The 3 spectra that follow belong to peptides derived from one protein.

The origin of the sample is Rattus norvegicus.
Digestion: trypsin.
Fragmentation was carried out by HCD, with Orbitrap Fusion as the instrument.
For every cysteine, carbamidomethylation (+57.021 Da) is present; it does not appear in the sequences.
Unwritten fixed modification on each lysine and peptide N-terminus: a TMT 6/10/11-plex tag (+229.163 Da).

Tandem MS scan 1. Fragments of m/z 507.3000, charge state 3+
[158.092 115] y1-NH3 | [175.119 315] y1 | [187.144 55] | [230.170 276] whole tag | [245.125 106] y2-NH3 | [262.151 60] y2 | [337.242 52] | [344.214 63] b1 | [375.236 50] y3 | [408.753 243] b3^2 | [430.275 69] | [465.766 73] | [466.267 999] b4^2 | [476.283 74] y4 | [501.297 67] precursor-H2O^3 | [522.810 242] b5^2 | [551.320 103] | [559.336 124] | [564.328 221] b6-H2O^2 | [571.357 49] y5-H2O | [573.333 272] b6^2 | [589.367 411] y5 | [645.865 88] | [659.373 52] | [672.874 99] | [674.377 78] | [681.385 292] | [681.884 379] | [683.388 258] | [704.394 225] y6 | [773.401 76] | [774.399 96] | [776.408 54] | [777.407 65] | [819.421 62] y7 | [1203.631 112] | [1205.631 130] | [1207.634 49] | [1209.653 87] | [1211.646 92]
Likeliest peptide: NKDDLTLSR (prob. 0.99)

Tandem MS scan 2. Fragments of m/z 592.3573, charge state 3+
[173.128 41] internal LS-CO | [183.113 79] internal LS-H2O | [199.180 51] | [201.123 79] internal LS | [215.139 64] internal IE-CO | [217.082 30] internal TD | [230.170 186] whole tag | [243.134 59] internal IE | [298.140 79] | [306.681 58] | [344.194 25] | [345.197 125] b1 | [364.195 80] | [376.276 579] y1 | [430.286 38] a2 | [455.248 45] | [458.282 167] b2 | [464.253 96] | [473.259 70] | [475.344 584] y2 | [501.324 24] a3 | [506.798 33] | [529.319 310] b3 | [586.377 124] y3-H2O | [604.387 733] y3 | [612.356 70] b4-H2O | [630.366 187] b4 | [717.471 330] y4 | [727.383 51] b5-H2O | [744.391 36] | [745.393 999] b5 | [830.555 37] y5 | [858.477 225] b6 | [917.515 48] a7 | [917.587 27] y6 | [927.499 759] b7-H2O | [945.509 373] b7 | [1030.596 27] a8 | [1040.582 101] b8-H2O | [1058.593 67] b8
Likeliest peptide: DLATDLSLIEVK (prob. 0.99)

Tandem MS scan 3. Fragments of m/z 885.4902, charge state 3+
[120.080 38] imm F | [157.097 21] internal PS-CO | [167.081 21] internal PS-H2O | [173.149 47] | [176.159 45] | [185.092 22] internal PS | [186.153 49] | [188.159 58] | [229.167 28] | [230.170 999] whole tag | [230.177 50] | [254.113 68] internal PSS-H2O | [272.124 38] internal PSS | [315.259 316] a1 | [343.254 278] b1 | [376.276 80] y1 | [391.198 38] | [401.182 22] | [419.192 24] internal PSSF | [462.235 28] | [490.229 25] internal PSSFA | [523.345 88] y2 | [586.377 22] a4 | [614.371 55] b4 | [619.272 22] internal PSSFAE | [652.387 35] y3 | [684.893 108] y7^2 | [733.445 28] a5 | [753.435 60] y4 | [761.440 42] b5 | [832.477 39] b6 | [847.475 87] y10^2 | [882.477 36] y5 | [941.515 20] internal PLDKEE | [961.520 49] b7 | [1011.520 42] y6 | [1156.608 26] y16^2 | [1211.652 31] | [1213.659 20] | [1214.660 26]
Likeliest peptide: LPSSFAEPLDKEETEFK (prob. 0.99)

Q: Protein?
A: Microtubule-associated protein 2 (Map2, P15146).